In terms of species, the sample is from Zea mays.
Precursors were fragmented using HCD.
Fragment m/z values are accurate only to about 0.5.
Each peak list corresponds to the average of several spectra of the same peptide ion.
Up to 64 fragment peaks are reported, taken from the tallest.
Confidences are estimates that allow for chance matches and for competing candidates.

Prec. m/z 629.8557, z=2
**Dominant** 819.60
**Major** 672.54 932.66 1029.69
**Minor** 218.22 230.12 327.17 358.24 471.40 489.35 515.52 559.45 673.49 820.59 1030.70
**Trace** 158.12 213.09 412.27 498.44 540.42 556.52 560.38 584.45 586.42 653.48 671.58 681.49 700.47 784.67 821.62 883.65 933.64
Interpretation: NDPLFLLDLAK
Probability correct: 99%
Not ruled out: -
Matched intensity: 85%
Bond coverage: 6 of 10
Species: Zea mays
Residues the ladder does not order: N1-D2, L7-L9, A10-K11
Peak annotations:
m/z 213.09: b2-NH3
m/z 218.22: y2
m/z 230.12: b2
m/z 327.17: b3
m/z 412.27: a4
m/z 515.52: y9^2
m/z 559.45: y5
m/z 560.38: y5 iso1
m/z 672.54: y6
m/z 673.49: y6 iso1
m/z 700.47: b6
m/z 819.60: y7
m/z 820.59: y7 iso1
m/z 932.66: y8
m/z 933.64: y8 iso1
m/z 1029.69: y9
m/z 1030.70: y9 iso1